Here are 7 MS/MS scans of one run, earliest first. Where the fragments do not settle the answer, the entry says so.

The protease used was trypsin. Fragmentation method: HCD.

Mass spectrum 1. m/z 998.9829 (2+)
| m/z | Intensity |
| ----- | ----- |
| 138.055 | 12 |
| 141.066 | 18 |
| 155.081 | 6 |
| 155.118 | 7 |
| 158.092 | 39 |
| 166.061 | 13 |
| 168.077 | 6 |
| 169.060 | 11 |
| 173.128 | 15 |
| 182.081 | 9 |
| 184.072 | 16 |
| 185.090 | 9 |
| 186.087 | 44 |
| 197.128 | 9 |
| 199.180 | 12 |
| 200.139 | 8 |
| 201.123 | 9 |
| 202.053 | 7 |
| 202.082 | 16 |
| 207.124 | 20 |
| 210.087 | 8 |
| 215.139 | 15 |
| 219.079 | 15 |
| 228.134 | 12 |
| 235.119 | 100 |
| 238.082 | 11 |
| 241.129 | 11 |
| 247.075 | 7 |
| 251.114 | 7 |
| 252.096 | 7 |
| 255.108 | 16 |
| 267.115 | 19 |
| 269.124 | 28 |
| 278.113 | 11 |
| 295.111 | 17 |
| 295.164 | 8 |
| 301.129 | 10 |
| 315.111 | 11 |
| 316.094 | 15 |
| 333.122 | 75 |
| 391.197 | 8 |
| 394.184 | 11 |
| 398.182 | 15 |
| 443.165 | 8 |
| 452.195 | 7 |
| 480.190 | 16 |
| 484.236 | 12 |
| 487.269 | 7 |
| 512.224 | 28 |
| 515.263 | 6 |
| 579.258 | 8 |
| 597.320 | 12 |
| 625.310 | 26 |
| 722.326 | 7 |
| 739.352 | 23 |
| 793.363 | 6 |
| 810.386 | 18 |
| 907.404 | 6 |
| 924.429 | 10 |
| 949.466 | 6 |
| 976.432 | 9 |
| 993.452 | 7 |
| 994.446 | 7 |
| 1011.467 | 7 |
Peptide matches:
  NAM(+15.99)FVPHYNLNANSIIY (confidence 0.40)
  NAM(+15.99)FVPHYNLNANSILY (confidence 0.40)
Fragment assignments for the leading candidate:
m/z 182.081: y1
m/z 295.164: y2
m/z 186.087: b2
m/z 333.122: b3
m/z 480.190: b4
m/z 579.258: b5
m/z 976.432: b8
m/z 168.077: b2-H2O
m/z 169.060: b2-NH3
m/z 269.124: b3-CH4SO
m/z 315.111: b3-H2O
m/z 316.094: b3-NH3
m/z 515.263: b5-CH4SO
m/z 158.092: a2
m/z 452.195: a4
m/z 391.197: internal YNL
m/z 398.182: internal PHY
m/z 512.224: internal PHYN
m/z 625.310: internal PHYNL
m/z 739.352: internal PHYNLN

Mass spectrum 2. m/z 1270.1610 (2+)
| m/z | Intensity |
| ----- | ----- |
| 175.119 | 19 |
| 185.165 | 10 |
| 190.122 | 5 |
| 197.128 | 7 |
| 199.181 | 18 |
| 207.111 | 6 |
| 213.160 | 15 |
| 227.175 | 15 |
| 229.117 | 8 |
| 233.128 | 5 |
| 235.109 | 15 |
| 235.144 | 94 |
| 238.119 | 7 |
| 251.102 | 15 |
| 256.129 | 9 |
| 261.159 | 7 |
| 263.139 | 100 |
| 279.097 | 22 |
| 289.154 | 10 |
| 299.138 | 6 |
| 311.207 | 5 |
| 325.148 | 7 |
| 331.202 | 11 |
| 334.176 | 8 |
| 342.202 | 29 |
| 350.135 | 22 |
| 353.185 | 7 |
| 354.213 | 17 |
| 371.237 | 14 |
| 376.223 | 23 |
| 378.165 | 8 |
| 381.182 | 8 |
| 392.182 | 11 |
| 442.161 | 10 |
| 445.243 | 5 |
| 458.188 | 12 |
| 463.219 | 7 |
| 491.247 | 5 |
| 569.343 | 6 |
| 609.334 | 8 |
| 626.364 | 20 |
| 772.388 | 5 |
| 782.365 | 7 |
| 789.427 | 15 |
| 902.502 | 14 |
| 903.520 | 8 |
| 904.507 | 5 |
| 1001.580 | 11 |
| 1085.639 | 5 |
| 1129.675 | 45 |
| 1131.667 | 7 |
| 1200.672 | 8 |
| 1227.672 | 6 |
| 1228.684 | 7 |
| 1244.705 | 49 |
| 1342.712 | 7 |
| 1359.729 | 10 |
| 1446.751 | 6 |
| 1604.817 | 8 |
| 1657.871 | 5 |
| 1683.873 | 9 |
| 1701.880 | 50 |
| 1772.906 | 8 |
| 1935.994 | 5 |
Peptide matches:
  YVLLDYAPGTSN(+0.98)DKVLYGPTPVR (confidence 0.99)
PTMs: deamidation on N12; Calculated monoisotopic mass: 2538.3006 Da; Intensity explained: 85%; Residues whose order the peaks leave open: Y1-V2, L4-D5, G9-T10, P19-T20, P21-V22
Fragment assignments:
m/z 175.119: y1
m/z 371.237: y3
m/z 569.343: y5
m/z 626.364: y6
m/z 789.427: y7
m/z 902.502: y8
m/z 1001.580: y9
m/z 1129.675: y10
m/z 1244.705: y11
m/z 1359.729: y12
m/z 1446.751: y13
m/z 1604.817: y15
m/z 1701.880: y16
m/z 1772.906: y17
m/z 1935.994: y18
m/z 263.139: b2
m/z 376.223: b3
m/z 354.213: y3-NH3
m/z 609.334: y6-NH3
m/z 772.388: y7-NH3
m/z 1227.672: y11-NH3
m/z 1342.712: y12-NH3
m/z 1683.873: y16-H2O
m/z 235.144: a2
m/z 185.165: internal VL-CO
m/z 197.128: internal PV
m/z 199.181: internal LL-CO
m/z 207.111: internal YA-CO
m/z 213.160: internal VL
m/z 227.175: internal LL
m/z 229.117: internal LD
m/z 235.109: internal YA
m/z 238.119: internal PGT-H2O
m/z 251.102: internal DY-CO
m/z 256.129: internal PGT
m/z 279.097: internal DY
m/z 334.176: internal LYG
m/z 342.202: internal LLD
m/z 350.135: internal DYA
m/z 392.182: internal LDY
m/z 458.188: internal PGTSN(+0.98)
m/z 463.219: internal LDYA
m/z 1228.684: y11-NH3 isotope

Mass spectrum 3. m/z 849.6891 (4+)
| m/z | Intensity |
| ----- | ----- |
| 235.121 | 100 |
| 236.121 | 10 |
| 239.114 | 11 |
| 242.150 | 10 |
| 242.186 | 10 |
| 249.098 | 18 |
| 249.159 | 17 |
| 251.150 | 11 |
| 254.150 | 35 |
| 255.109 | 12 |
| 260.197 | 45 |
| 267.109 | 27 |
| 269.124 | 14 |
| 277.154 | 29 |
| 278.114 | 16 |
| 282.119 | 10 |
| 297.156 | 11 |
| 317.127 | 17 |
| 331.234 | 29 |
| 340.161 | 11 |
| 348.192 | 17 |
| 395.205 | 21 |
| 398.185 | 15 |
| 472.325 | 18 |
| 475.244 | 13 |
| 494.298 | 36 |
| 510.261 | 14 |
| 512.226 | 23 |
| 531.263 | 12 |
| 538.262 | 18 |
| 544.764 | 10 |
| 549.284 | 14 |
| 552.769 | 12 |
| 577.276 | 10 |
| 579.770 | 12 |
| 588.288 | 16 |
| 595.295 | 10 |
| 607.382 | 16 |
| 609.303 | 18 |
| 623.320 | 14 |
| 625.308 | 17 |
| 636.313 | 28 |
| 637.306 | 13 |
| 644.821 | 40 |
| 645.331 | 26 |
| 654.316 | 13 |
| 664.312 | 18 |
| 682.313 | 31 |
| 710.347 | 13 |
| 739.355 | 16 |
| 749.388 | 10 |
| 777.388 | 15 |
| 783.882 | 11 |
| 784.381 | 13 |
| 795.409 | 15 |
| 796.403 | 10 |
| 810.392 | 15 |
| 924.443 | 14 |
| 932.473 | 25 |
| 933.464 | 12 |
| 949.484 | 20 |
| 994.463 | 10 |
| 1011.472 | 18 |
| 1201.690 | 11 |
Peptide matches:
  LSAEHGSLHK(+43.01)NAMFVPHYNLNANSIIYALK (confidence 0.35)
Fragment assignments:
m/z 260.197: y2
m/z 331.234: y3
m/z 494.298: y4
m/z 607.382: y5
m/z 538.262: b5
m/z 595.295: b6
m/z 682.313: b7
m/z 795.409: b8
m/z 932.473: b9
m/z 609.303: b11++
m/z 644.821: b12++
m/z 710.347: b13++
m/z 783.882: b14++
m/z 588.288: b16+++
m/z 242.186: y2-H2O
m/z 1201.690: y11-H2O
m/z 254.150: b3-H2O
m/z 577.276: b6-H2O
m/z 664.312: b7-H2O
m/z 777.388: b8-H2O
m/z 636.313: b12-NH3++
m/z 282.119: internal HGS
m/z 317.127: internal NAM
m/z 348.192: internal IYA
m/z 395.205: internal HGSL
m/z 398.185: internal PHY
m/z 512.226: internal PHYN
m/z 625.308: internal PHYNL
m/z 739.355: internal PHYNLN
m/z 784.381: b14++ isotope

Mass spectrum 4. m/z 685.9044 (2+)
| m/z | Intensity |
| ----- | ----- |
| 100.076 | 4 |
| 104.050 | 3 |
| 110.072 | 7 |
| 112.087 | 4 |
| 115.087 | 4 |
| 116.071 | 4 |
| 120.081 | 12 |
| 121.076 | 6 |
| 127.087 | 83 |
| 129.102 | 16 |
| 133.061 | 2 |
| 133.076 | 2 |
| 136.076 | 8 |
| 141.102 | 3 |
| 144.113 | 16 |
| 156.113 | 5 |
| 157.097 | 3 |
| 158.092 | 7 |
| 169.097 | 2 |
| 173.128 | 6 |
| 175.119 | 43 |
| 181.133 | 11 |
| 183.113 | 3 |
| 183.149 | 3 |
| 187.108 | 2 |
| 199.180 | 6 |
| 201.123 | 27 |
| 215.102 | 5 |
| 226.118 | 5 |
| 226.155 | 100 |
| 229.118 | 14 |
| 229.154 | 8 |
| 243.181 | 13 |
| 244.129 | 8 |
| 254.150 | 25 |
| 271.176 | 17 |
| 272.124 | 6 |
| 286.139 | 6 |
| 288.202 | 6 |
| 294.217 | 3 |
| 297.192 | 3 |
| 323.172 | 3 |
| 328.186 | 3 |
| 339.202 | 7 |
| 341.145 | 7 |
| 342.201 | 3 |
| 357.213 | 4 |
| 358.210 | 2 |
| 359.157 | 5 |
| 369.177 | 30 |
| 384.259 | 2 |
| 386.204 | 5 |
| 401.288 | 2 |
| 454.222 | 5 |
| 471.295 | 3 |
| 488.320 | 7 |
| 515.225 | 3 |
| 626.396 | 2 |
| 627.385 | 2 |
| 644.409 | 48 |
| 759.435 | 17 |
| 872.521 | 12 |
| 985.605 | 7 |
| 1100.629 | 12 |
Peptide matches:
  K(+43.01)VDLLDGVSIIR (confidence 0.45)
  (+43.01)-KVDLLDGVSIIR (confidence 0.20)
Fragment assignments for the leading candidate:
m/z 175.119: y1
m/z 288.202: y2
m/z 401.288: y3
m/z 488.320: y4
m/z 644.409: y6
m/z 759.435: y7
m/z 872.521: y8
m/z 985.605: y9
m/z 1100.629: y10
m/z 271.176: b2
m/z 386.204: b3
m/z 158.092: y1-NH3
m/z 384.259: y3-NH3
m/z 471.295: y4-NH3
m/z 626.396: y6-H2O
m/z 627.385: y6-NH3
m/z 254.150: b2-NH3
m/z 369.177: b3-NH3
m/z 144.113: a1
m/z 243.181: a2
m/z 358.210: a3
m/z 226.118: internal GVS-H2O
m/z 244.129: internal GVS
m/z 272.124: internal DGV
m/z 286.139: internal LDG
m/z 328.186: internal VDL
m/z 342.201: internal DLL
m/z 357.213: internal GVSI
m/z 359.157: internal DGVS
m/z 112.087: R-NH3 immonium

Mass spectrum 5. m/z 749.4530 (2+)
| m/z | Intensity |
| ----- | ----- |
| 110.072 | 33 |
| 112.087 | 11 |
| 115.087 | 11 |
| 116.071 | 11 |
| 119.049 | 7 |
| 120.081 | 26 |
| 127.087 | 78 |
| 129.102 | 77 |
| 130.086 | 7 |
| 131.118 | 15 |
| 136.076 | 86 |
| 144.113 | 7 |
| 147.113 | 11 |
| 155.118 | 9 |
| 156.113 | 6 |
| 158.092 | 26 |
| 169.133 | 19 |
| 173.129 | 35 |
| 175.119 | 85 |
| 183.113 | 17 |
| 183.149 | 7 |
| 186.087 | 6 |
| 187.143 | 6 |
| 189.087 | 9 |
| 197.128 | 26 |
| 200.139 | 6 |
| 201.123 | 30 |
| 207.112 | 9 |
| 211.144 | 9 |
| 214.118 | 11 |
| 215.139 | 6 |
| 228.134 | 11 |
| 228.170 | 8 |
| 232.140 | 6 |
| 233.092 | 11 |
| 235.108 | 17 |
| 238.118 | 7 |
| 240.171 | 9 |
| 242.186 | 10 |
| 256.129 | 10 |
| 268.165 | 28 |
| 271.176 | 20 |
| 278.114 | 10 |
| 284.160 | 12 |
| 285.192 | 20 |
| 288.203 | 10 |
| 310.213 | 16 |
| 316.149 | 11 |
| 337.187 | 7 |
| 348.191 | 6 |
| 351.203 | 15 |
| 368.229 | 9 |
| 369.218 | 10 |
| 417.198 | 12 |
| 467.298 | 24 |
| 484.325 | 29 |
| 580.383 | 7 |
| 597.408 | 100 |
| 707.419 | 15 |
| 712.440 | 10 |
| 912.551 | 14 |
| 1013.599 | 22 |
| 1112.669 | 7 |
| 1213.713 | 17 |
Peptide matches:
  (+43.01)-IKTVTSLDLPVLR (confidence 0.65)
  IK(+43.01)TVTSLDLPVLR (confidence 0.20)
Fragment assignments for the leading candidate:
m/z 175.119: y1
m/z 288.203: y2
m/z 484.325: y4
m/z 597.408: y5
m/z 712.440: y6
m/z 912.551: y8
m/z 1013.599: y9
m/z 1112.669: y10
m/z 1213.713: y11
m/z 285.192: b2
m/z 158.092: y1-NH3
m/z 271.176: y2-NH3
m/z 580.383: y5-NH3
m/z 268.165: b2-NH3
m/z 368.229: b3-H2O
m/z 467.298: b4-H2O
m/z 129.102: a1
m/z 169.133: internal PV-CO
m/z 173.129: internal TV-CO
m/z 183.113: internal TV-H2O
m/z 183.149: internal LP-CO
m/z 189.087: internal TS
m/z 197.128: internal PV
m/z 201.123: internal TV
m/z 211.144: internal LP
m/z 310.213: internal LPV
m/z 316.149: internal SLD
m/z 417.198: internal TSLD
m/z 112.087: R-NH3 immonium

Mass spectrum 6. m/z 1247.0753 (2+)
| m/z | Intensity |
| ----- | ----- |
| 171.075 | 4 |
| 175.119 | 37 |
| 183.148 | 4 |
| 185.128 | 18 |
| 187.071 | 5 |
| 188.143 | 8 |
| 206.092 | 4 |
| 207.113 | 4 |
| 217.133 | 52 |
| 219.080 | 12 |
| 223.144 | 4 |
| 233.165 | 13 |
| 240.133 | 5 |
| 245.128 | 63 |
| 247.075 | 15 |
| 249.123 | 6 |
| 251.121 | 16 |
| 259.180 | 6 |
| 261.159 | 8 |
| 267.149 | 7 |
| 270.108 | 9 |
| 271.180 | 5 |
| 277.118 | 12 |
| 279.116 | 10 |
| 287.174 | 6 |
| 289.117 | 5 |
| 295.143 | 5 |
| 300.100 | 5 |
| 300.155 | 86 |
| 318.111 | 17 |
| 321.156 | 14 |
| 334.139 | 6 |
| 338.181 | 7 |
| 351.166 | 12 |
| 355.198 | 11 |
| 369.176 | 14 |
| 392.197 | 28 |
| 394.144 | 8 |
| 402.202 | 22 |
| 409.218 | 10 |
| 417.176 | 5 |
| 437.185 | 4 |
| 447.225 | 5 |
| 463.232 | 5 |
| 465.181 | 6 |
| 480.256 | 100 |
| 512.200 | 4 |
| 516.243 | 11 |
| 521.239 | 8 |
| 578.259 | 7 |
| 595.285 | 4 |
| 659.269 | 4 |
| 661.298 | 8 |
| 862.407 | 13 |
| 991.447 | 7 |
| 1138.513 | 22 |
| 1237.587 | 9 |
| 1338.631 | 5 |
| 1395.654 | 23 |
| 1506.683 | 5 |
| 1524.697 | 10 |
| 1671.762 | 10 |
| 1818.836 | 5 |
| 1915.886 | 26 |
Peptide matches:
  IADMFPFFEGTVFEN(-17.03)GIDAAYR (confidence 0.70)
Fragment assignments:
m/z 175.119: y1
m/z 338.181: y2
m/z 409.218: y3
m/z 480.256: y4
m/z 595.285: y5
m/z 862.407: y8
m/z 991.447: y9
m/z 1138.513: y10
m/z 1237.587: y11
m/z 1338.631: y12
m/z 1395.654: y13
m/z 1524.697: y14
m/z 1671.762: y15
m/z 1818.836: y16
m/z 1915.886: y17
m/z 185.128: b2
m/z 300.155: b3
m/z 578.259: b5
m/z 321.156: y2-NH3
m/z 392.197: y3-NH3
m/z 463.232: y4-NH3
m/z 1506.683: y14-H2O
m/z 187.071: internal AD
m/z 217.133: internal FP-CO
m/z 219.080: internal DM-CO
m/z 245.128: internal FP
m/z 247.075: internal DM
m/z 249.123: internal FE-CO
m/z 251.121: internal MF-CO
m/z 267.149: internal FF-CO
m/z 277.118: internal FE
m/z 279.116: internal MF
m/z 295.143: internal FF
m/z 318.111: internal ADM
m/z 334.139: internal FEG
m/z 394.144: internal DMF
m/z 465.181: internal ADMF
m/z 521.239: internal PFFE

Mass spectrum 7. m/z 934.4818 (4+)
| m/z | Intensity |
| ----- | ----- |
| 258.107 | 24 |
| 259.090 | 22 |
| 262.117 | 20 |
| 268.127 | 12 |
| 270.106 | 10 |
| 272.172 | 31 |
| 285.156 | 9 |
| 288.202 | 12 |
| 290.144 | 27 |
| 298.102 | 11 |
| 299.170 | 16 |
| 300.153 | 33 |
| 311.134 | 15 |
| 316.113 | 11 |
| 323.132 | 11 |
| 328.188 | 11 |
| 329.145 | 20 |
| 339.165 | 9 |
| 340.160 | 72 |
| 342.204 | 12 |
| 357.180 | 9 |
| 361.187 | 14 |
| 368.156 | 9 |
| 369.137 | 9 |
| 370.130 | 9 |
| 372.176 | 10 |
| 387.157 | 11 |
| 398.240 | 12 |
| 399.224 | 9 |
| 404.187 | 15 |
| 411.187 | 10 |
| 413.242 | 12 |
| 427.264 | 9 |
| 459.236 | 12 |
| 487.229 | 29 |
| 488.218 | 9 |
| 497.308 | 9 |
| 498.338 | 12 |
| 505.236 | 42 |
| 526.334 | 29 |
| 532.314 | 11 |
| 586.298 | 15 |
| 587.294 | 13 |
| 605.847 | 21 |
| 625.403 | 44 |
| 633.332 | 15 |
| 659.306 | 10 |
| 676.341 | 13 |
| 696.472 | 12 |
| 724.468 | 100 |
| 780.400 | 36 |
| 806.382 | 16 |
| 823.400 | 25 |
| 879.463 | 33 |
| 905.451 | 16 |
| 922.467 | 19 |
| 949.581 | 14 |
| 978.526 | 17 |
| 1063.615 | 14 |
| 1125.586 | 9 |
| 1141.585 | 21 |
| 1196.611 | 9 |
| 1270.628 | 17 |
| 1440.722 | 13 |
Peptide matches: not identified